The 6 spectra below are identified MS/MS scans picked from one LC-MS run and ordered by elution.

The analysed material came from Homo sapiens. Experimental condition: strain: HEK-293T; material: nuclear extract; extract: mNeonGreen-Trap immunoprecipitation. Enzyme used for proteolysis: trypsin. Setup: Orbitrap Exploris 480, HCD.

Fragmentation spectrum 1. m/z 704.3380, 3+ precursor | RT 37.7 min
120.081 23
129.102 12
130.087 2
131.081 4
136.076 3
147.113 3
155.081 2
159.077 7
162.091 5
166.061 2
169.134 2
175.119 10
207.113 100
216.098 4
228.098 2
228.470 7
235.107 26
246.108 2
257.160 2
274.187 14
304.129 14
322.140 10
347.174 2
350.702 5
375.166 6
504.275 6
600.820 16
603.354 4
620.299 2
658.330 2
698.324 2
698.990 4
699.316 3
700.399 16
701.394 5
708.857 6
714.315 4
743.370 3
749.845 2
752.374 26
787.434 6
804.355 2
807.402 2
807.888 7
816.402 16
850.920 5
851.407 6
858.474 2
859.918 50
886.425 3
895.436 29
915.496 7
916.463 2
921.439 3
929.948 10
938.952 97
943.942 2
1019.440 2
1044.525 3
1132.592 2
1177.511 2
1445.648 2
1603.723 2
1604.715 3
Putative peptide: SFSASQSTDREGASPVTEVR
Confidence in the match: secure
Peak identities:
ion	m/z
y_1	175.12
y_2	274.19
y_4	504.28
y_6	700.40
y_6²⁺	350.70
y_7	787.43
y_8	858.47
y_9	915.50
y_10	1044.53
y_11²⁺	600.82
y_12²⁺	658.33
y_13²⁺	708.86
y_14²⁺	752.37
y_15²⁺	816.40
y_16²⁺	859.92
y_17²⁺	895.44
y_18²⁺	938.95
b_2	235.11
b_3	322.14
y_2-NH3	257.16
y_14-H2O²⁺	743.37
y_15-H2O²⁺	807.40
y_15-NH3²⁺	807.89
y_16-H2O²⁺	850.92
y_16-NH3²⁺	851.41
y_17-H2O²⁺	886.43
y_18-H2O²⁺	929.95
b_3-H2O	304.13
b_4-H2O	375.17
a_2	207.11
internal SA-CO	131.08
internal SA	159.08
internal SQ	216.10
internal SAS-H2O	228.10
internal SAS	246.11
imm. F	120.08

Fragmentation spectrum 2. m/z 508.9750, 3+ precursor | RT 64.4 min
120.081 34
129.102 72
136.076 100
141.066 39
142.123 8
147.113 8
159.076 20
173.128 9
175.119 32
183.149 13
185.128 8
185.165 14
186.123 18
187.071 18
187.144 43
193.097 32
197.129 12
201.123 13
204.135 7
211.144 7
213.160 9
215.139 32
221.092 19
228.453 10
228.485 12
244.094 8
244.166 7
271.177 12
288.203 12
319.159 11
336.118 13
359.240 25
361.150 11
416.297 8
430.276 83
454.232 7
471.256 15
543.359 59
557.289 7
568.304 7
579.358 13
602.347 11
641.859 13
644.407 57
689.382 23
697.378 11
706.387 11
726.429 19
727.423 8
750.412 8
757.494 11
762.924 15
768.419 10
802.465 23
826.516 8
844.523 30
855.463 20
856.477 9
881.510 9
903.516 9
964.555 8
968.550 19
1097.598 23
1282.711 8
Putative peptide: VKDQPLSLTLAALR
Confidence in the match: secure
Peak identities:
ion	m/z
y_1	175.12
y_2	288.20
y_3	359.24
y_4	430.28
y_5	543.36
y_6	644.41
y_7	757.49
y_8	844.52
b_4	471.26
b_5	568.30
b_7	768.42
b_8	881.51
y_2-NH3	271.18
y_8-H2O	826.52
b_2-NH3	211.14
b_4-NH3	454.23
b_7-H2O	750.41
b_9-H2O	964.56
Apparently also in the isolation window: ADGYVLEGKELEFYLRK, 4+, precursor 508.27. Ions: y_1 147.11, b_2 187.07, b_3 244.09, y_3 416.30, y_4 579.36, y_5 726.43, y_7 968.55, y_8 1097.60, y_10 1282.71

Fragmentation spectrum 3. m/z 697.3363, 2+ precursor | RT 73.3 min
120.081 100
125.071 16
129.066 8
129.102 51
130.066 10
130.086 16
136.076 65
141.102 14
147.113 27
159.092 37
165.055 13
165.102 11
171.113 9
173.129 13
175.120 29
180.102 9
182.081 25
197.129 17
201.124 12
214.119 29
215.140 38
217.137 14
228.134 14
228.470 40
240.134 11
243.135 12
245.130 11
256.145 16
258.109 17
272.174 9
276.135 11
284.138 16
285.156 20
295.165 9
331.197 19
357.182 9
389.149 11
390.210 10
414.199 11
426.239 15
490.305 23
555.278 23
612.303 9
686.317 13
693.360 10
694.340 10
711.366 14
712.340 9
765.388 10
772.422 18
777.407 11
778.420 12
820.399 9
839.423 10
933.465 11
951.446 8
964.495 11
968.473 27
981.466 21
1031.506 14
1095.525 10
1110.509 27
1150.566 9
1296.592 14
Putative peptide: VNAEPTVQEMIY
Confidence in the match: secure
Peak identities:
ion	m/z
y_1	182.08
y_2	295.17
b_2	214.12
b_3	285.16
b_4	414.20
b_6	612.30
b_7	711.37
b_8	839.42
b_9	968.47
b_7-H2O	693.36
b_7-NH3	694.34
b_9-NH3	951.45
internal QEM	389.15
internal PTVQE	555.28
internal PTVQEM	686.32
imm. Y	136.08

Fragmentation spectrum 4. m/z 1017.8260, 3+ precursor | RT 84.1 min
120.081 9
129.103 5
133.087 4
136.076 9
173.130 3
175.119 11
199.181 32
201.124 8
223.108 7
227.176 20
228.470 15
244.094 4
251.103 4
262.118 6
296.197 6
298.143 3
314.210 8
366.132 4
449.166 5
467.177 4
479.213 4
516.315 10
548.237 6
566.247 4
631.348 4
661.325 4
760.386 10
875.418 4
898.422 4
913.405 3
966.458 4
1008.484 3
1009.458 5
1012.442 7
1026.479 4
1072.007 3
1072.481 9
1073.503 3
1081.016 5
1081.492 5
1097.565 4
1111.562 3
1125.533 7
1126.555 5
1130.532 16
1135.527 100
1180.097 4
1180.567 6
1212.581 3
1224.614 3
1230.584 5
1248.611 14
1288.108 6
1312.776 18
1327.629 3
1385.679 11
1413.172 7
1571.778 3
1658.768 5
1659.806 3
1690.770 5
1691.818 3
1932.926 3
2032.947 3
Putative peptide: ILSYDTVVQTTGDSWHIPYDEDLVER
Confidence in the match: secure
Peak identities:
ion	m/z
y_1	175.12
y_4	516.32
y_5	631.35
y_6	760.39
y_7	875.42
y_9	1135.53
y_10	1248.61
y_11	1385.68
y_12	1571.78
y_13	1658.77
y_16²⁺	966.46
y_17	2032.95
y_18²⁺	1081.02
y_19²⁺	1130.53
y_21²⁺	1230.58
y_22²⁺	1288.11
y_24²⁺	1413.17
b_2	227.18
b_3	314.21
y_18-H2O²⁺	1072.01
y_18-NH3²⁺	1072.48
b_3-H2O	296.20
a_2	199.18
internal LS-CO	173.13
internal LS	201.12
internal SY-CO	223.11
internal SY	251.10
internal SYD	366.13
internal SYDT	467.18
internal LSYD	479.21
imm. Y	136.08

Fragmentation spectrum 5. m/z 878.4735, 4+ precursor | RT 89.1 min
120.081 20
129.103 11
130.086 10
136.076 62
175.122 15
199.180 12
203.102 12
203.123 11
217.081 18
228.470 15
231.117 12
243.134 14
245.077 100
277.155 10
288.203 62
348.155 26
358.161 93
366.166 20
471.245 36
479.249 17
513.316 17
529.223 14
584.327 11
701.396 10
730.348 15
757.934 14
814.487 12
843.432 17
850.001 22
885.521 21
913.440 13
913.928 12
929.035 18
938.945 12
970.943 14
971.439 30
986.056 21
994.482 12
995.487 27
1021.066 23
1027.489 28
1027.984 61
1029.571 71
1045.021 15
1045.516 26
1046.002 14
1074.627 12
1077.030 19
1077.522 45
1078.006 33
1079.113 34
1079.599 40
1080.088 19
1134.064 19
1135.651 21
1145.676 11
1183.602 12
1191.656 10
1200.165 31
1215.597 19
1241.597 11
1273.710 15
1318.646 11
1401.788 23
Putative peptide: DELILEGNDIELVSNSAALIQQATTVKNKDIR
Confidence in the match: secure
Peak identities:
ion	m/z
y_1	175.12
y_2	288.20
y_9	1074.63
y_10	1145.68
y_11	1273.71
y_12	1401.79
y_12²⁺	701.40
y_13²⁺	757.93
y_14²⁺	814.49
y_15²⁺	850.00
y_16²⁺	885.52
y_17²⁺	929.04
y_18²⁺	986.06
y_19²⁺	1029.57
y_20²⁺	1079.11
y_21²⁺	1135.65
y_22²⁺	1200.17
b_2	245.08
b_3	358.16
b_4	471.25
b_5	584.33
b_11	1241.60
y_4-H2O	513.32
y_19-NH3²⁺	1021.07
y_22-NH3²⁺	1191.66
a_2	217.08
internal TT	203.10
internal EL	243.13

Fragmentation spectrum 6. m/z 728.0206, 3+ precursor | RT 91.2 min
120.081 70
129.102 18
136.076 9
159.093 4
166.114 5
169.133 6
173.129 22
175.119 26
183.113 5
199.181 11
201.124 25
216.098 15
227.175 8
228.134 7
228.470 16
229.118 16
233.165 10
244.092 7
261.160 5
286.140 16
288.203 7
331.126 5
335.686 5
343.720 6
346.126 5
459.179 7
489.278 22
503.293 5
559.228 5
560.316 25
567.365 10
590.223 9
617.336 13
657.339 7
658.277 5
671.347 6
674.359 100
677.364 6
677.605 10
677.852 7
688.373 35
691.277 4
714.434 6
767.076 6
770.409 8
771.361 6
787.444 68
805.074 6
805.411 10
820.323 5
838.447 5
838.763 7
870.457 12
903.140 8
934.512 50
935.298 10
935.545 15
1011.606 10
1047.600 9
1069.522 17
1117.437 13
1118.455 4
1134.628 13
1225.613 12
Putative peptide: SQDQMTEDLSLFLGNNTIR
Confidence in the match: secure
Peak identities:
ion	m/z
y_1	175.12
y_2	288.20
y_4	503.29
y_5	617.34
y_6	674.36
y_7	787.44
y_8	934.51
y_9	1047.60
y_10	1134.63
b_2	216.10
b_3	331.13
b_4	459.18
b_5	590.22
b_6	691.28
b_7	820.32
y_6-NH3	657.34
y_7-NH3	770.41
b_10-H2O	1117.44
internal LS-CO	173.13
internal LS-H2O	183.11
internal LS	201.12
internal DL	229.12
internal LF-CO	233.17
internal QD	244.09
internal LF	261.16
internal TED	346.13
imm. F	120.08